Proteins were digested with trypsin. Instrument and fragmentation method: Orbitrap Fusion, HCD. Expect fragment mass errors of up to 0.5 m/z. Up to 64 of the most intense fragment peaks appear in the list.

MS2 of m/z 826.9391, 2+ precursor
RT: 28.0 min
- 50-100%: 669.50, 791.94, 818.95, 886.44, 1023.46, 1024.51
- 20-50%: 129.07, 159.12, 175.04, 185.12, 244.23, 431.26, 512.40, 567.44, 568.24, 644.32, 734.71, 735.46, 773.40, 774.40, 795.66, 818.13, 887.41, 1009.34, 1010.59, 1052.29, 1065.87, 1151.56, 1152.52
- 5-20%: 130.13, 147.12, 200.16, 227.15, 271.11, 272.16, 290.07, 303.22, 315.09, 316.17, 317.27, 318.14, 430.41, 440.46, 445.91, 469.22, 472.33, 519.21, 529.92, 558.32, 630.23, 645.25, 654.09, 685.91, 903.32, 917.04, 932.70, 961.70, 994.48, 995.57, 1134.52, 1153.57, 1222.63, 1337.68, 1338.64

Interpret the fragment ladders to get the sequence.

The neutral mass calculated from the precursor m/z 826.9391 and charge 2+ is 1651.864 Da.

y series, read from the C-terminus, starting from water plus a proton (19.018):
y1 175.04: +156.02 = R
y2 303.22: +128.18 = K/Q
y3 431.26: +128.04 = K/Q
y5 644.32: +213.06 = a gap consistent with G + R, or N + V
y6 773.40: +129.08 = E
y7 886.44: +113.04 = L/I
y8 1023.46: +137.02 = H
y9 1151.56: +128.10 = K/Q
y10 1337.68: +186.12 = W
From the last y ion up to MH+: 315.19 = a gap consistent with E + W

In the b series, reading runs from the N-terminus and begins at a proton (1.007):
b2 185.12: +184.11 = a gap consistent with A + L/I, or P + S
b3 316.17: +131.05 = M
b5 630.23: +314.06 = a gap consistent with K/Q + W
b? 1009.34: +379.11 = a stretch that the mass alone does not identify
b? 1222.63: +213.29 = a gap consistent with G + R, or N + V
Subtract the last b ion from the whole peptide (MH+, less water): 412.23 = a stretch that the mass alone does not identify

From these steps alone: (184.11 Da)MW(K/Q)HLE(213.29 Da)(K/Q)(K/Q)R. Any L could be I.

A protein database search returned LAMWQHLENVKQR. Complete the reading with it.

- LA: calculated 184.121, observed 184.11
- NV: calculated 213.111, observed 213.29
Its calculated mass is 1651.862 Da, and the precursor gives 1651.864.

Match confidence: 0.99
Fragment assignments: 159.12 -> immonium W, 175.04 -> y1, 185.12 -> b2, 303.22 -> y2, 316.17 -> b3, 431.26 -> y3, 512.40 -> y8^2, 567.44 -> y9-H2O^2, 630.23 -> b5, 644.32 -> y5, 669.50 -> y10^2, 734.71 -> y11^2, 773.40 -> y6, 818.13 -> parent-H2O^2, 886.44 -> y7, 887.41 -> y7 isotope, 1009.34 -> b8, 1023.46 -> y8, 1024.51 -> y8 isotope, 1134.52 -> y9-NH3, 1151.56 -> y9, 1152.52 -> y9 isotope, 1222.63 -> b10, 1337.68 -> y10, 1338.64 -> y10 isotope